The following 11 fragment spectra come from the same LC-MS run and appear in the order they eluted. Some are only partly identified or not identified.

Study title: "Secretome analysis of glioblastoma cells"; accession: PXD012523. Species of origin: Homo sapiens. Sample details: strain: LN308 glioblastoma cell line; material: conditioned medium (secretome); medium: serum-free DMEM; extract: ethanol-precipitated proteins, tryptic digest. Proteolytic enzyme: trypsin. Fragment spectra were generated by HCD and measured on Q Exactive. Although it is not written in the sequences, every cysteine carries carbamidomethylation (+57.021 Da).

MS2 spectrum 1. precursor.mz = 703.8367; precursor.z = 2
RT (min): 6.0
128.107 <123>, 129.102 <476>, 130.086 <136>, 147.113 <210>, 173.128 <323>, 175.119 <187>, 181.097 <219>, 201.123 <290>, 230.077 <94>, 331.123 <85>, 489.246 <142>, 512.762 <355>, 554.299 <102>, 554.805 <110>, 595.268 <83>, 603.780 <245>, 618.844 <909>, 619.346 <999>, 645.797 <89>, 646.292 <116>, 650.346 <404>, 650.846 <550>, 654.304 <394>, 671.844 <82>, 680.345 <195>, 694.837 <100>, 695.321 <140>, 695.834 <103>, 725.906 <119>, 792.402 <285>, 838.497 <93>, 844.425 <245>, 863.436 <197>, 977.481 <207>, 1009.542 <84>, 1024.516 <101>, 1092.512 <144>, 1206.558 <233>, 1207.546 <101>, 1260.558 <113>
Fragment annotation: y1 +K 147.113; y6 792.402; y7 +A 863.436; y8 +N 977.481; y8^2 489.246; y9 +D 1092.512; y10 +N 1206.558; y10^2 603.780; y11^2 +T 654.304; b2 +VT 201.123; b11 1260.558; y1-H2O 129.102; y1-NH3 130.086; y10-NH3^2 595.268; y11-NH3^2 645.797; a2 173.128; precursor-H2O^2 694.837; precursor-NH3^2 695.321; int(TND) 331.123
Match: VTNDNASCRLEK - high, 99%

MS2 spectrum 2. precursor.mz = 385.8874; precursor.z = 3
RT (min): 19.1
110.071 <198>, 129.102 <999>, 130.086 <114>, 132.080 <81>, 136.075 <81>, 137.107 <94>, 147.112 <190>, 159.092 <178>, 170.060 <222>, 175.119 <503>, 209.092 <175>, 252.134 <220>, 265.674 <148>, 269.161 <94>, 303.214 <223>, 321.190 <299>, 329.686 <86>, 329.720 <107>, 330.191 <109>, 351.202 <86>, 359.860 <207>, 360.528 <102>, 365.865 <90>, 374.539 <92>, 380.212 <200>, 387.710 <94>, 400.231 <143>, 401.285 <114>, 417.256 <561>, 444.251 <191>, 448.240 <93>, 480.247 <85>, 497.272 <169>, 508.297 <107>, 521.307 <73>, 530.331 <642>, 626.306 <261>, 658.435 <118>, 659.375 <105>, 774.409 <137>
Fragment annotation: y1 +R 175.119; y3 +KN 417.256; y4^2 +L 265.674; y3-NH3 400.231; precursor-NH3^3 380.212; imm(Y) 136.075
Match: SLVYYLKNR - medium, 80%; or SLVYYLNKR - very low, 5%; or other - very low, 15%

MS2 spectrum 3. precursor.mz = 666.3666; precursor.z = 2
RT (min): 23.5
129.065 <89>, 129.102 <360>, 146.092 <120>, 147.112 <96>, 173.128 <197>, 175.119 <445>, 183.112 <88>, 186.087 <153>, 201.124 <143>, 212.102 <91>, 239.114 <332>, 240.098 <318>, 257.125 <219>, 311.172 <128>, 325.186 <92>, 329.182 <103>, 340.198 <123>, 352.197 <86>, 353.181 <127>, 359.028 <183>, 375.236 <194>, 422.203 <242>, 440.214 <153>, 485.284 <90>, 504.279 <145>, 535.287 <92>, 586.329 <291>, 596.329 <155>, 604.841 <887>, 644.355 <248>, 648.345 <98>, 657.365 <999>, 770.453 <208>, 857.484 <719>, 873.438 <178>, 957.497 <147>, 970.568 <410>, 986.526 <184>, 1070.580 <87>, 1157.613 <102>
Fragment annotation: y1 +R 175.119; y3 +LS 375.236; y4 +E 504.279; b2 +VT 201.124; b3 +Q 329.182; b8 957.497; b9 +L 1070.580; b10 +S 1157.613; y7-NH3 873.438; y8-NH3 986.526; b2-H2O 183.112; b3-H2O 311.172; a2 173.128; precursor-H2O^2 657.365
Match: VTQLTREELSR - high, 99%

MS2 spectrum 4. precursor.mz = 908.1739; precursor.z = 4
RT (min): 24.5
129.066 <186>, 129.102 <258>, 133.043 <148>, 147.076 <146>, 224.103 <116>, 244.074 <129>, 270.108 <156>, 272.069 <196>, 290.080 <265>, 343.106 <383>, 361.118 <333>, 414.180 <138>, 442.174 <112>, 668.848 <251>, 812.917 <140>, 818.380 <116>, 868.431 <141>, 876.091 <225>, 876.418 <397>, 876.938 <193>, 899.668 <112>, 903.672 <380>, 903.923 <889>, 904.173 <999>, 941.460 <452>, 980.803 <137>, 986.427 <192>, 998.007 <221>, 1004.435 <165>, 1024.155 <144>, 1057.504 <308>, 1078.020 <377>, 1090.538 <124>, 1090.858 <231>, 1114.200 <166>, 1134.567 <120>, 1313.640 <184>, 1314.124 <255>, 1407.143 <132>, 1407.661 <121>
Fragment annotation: y12^2 668.848; y14^2 +CK 812.917; y15^2 +Q 876.938; y16^2 +E 941.460; y17^2 +I 998.007; y18^2 +C 1078.020; y19^2 +L 1134.567; y22^2 +PTC 1313.640; y22^3 876.091; y25^3 +KGE 980.803; y27^3 +TE 1057.504; y28^3 +V 1090.538; y29^3 +A 1114.200; b2 +EC 290.080; b3 +A 361.118; b7 818.380; b9 +GE 1004.435; y1-H2O 129.102; y15-NH3^2 868.431; b2-H2O 272.069; b3-H2O 343.106; b4-H2O 442.174; b9-H2O 986.427; precursor-H2O^4 903.672; precursor-NH3^4 903.923; int(PVCG) 414.180; imm(C(cam)) 133.043; y22^3+i 876.418; precursor-NH3^4+i 904.173
Match: ECAVTEKGEPTCLCIEQCKPHKRPVCGSNGK - fairly high, 90%

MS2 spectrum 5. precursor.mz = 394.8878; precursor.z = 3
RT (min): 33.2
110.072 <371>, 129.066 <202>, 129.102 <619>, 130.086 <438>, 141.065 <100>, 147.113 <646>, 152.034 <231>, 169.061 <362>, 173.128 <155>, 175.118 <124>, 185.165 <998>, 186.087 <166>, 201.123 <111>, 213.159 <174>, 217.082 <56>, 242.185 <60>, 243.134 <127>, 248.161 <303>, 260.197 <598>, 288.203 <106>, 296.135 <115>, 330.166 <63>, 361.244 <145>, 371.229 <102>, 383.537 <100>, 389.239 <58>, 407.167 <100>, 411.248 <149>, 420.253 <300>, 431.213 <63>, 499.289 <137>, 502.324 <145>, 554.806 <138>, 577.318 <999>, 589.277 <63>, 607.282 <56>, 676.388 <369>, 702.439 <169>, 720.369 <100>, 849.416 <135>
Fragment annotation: y1 +K 147.113; y2 +I 260.197; y3 +E 389.239; y4 +L 502.324; y6 +SL 702.439; y7^2 +H 420.253; y9^2 +SA 499.289; b2 +GQ 186.087; y1-H2O 129.102; y1-NH3 130.086; y2-H2O 242.185; y3-H2O 371.229; y7-H2O^2 411.248; y10-NH3^2 554.806; b2-NH3 169.061; int(SAH) 296.135; imm(H) 110.072
Match: GQSAHSLLEIK - high, 99%

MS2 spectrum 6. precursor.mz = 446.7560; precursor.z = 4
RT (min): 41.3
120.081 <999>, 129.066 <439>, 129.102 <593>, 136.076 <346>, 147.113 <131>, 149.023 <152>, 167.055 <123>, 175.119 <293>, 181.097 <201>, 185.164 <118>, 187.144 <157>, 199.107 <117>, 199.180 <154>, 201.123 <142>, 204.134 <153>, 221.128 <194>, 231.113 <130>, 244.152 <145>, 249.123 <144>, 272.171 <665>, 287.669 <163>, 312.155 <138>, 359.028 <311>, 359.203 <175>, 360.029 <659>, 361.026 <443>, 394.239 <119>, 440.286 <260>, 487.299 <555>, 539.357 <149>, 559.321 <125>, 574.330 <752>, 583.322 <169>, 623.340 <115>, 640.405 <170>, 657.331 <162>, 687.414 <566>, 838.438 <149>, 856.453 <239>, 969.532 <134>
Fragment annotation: y1 +K 147.113; y4 +PSR 487.299; y4^2 244.152; y5 +S 574.330; y5^2 287.669; y6 +L 687.414; b2 +GA 129.066; y1-H2O 129.102
Match: GAGGQGKLDVTILSPSRK - fairly high, 90%

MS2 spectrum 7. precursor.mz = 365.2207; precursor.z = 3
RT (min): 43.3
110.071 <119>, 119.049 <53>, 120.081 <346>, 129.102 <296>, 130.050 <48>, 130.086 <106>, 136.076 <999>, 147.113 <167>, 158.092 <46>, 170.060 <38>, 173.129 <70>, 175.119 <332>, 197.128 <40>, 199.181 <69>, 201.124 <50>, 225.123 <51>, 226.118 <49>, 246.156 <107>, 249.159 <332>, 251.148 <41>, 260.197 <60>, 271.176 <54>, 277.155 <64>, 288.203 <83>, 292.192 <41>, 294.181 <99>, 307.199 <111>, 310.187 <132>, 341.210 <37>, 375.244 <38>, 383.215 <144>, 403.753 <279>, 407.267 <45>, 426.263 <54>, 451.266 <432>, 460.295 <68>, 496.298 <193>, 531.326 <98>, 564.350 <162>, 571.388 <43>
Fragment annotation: y1 +K 147.113; y1-H2O 129.102; y1-NH3 130.086; imm(H) 110.071
Match: KLNHQNIVK - low, 60%; or ENLRALHIK - very low, 10%; or other - very low, 30%

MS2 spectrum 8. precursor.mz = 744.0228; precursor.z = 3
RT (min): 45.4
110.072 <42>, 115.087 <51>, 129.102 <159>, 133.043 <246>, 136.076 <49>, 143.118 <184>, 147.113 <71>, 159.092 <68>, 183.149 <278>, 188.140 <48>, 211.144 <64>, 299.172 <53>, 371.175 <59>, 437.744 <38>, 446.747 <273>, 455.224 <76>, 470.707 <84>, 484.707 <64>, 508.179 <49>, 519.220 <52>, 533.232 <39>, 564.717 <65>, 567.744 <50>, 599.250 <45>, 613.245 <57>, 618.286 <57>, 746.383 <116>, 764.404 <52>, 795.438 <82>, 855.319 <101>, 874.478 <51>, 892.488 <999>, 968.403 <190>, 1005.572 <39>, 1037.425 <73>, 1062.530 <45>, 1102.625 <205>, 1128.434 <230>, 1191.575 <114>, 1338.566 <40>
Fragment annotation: y1 +K 147.113; y7 795.438; y8 +P 892.488; y8^2 446.747; y9 +L 1005.572; y10 +P 1102.625; b7 855.319; b8 +L 968.403; b8^2 484.707; b9 +C 1128.434; b9^2 564.717; b10^2 +P 613.245; b11 +L 1338.566; y1-H2O 129.102; y8-H2O 874.478; y8-H2O^2 437.744; int(PL-CO) 183.149; int(PL) 211.144; int(LCP) 371.175; int(PGTAQ) 455.224; int(PGTAQY) 618.286; imm(H) 110.072; imm(C(cam)) 133.043; imm(Y) 136.076; imm(W) 159.092
Match: GWGHQCELCPLPGTAQYKK - fairly high, 90%

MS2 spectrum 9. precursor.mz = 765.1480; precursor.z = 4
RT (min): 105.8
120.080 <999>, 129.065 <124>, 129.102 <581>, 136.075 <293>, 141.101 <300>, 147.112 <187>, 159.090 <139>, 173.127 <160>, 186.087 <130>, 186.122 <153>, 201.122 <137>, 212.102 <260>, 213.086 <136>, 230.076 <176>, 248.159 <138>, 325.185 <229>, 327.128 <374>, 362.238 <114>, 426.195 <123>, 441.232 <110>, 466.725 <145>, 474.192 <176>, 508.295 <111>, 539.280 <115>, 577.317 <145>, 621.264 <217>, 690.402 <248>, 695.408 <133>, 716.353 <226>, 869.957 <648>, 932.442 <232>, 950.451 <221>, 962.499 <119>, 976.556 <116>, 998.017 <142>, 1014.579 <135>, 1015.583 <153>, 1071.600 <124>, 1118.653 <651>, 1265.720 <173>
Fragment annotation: y1 +K 147.112; y3 +SK 362.238; y6 +SFV 695.408; y10 1118.653; y11 +F 1265.720; y15^2 869.957; y17^2 +GQ 962.499; y18^2 +A 998.017; b7 716.353; b9 +FS 950.451; y1-H2O 129.102; b9-H2O 932.442; b9-H2O^2 466.725; int(AG) 129.065; int(SL-CO) 173.127; int(GQ) 186.087; int(SL) 201.122; int(PN) 212.102; int(ND) 230.076; int(PVQ) 325.185; int(PND) 327.128; int(PNDFF) 621.264; imm(F) 120.080
Match: NKSGSLEFSIAGQPNDFFPVQVSFVSKK - fairly high, 90%

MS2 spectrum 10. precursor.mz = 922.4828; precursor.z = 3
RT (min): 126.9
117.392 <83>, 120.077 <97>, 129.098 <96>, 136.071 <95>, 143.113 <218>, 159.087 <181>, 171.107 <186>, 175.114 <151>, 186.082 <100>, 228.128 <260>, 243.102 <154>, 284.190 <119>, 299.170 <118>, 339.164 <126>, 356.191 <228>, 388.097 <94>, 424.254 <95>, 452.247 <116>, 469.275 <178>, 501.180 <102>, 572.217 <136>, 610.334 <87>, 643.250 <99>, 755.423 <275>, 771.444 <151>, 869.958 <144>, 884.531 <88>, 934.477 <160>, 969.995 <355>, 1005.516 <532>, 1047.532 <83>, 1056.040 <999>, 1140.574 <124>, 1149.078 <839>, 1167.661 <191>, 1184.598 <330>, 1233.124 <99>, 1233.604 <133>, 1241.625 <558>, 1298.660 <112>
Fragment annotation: y6 771.444; y7 +I 884.531; y9 +PW 1167.661; y11^2 +RW 755.423; y13^2 +ND 869.958; y14^2 +E 934.477; y15^2 +A 969.995; y16^2 +A 1005.516; y17^2 +T 1056.040; y18^2 +W 1149.078; y19^2 +A 1184.598; y20^2 +N 1241.625; b5 469.275; y17-NH3^2 1047.532; y18-NH3^2 1140.574; b5-NH3 452.247; int(INA) 299.170; int(QIN) 356.191
Match: GLINAWTAAENDRWPWIQINLQR - high, 99%

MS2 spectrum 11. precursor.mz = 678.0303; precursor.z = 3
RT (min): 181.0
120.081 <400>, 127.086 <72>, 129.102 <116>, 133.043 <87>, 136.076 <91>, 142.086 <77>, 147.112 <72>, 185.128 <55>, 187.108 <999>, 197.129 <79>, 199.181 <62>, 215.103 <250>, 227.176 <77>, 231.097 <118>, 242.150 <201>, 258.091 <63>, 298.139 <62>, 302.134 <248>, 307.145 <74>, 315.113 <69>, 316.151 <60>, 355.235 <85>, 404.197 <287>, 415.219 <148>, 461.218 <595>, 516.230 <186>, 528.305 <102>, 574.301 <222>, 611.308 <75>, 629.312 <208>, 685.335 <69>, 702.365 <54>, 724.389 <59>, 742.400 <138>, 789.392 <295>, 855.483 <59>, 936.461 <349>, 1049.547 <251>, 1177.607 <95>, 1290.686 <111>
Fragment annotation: y1 +K 147.112; y2 +C 307.145; y3 +P 404.197; y4 +G 461.218; y5 +I 574.301; y6 +Q 702.365; y7 +S 789.392; y8 +F 936.461; y9 +L 1049.547; y10 +Q 1177.607; y11 +L 1290.686; b2 +DV 215.103; b3 +T 316.151; b5 +EA 516.230; b6 +L 629.312; b7 +I 742.400; b8 +L 855.483; y1-H2O 129.102; y6-NH3 685.335; b3-H2O 298.139; b6-H2O 611.308; b7-H2O 724.389; a2 187.108; int(AL) 185.128; int(LI-CO) 199.181; int(LI) 227.176; int(TE) 231.097; int(LQ) 242.150; int(PC) 258.091; int(TEA) 302.134; int(GPC) 315.113; int(ILQ) 355.235; int(TEAL) 415.219; imm(F) 120.081; imm(C(cam)) 133.043
Match: DVTEALILQLFSQIGPCK - high, 99%